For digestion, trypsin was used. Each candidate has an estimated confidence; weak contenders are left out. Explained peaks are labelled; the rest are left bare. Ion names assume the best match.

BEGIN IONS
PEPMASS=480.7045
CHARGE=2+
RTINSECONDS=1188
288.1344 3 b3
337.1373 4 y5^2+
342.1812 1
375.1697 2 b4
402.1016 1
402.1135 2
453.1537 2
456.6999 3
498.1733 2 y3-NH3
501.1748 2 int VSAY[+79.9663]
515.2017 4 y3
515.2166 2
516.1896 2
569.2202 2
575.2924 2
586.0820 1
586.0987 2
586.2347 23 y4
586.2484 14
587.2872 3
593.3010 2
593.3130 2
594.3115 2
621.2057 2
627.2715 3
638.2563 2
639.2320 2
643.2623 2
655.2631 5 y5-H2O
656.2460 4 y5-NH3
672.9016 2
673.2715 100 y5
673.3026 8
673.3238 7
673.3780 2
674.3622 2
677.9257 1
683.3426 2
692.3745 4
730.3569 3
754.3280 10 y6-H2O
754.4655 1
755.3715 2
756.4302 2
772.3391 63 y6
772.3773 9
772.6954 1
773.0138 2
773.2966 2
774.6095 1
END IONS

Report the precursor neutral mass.
959.394 Da, calculated as (m/z − 1.00728) × 2.

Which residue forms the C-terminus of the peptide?
The residue is arginine (R).

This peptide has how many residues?
8 amino acid residues.

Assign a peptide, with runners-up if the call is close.
GMVSAY[+79.9663]PR - 99%